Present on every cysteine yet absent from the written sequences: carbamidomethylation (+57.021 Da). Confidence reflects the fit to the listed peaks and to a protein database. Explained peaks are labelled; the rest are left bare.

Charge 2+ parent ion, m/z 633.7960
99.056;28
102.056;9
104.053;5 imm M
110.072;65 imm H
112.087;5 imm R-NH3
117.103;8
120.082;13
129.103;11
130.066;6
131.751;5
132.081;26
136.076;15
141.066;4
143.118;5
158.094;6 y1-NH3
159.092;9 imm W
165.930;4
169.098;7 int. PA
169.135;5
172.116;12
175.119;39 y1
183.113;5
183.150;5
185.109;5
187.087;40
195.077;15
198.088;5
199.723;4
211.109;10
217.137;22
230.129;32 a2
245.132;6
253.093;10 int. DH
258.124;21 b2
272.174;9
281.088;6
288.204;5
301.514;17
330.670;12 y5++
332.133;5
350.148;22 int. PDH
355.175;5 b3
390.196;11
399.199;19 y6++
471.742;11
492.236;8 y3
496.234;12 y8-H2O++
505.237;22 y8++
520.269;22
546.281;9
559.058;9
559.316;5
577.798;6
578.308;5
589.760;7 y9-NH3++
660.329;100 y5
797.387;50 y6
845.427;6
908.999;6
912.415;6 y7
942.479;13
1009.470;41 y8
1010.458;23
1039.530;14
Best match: AWPDHPAWMR (prob. 0.99)
Chemical formula: C59H79N17O13S; Error: +0.8 ppm; Share of listed intensity explained: 53%; Cleavages seen: 6 of 9; From protein: DJ-1/PfpI family protein (OGH68_13620, A0ABY6I603); Residues: 166-175; Measured neutral mass: 1265.577 Da

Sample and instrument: The analysed material came from Streptomyces peucetius subsp. caesius. The proteins were cleaved with trypsin. The measurements used Q Exactive HF as the mass spectrometer and HCD for fragmentation.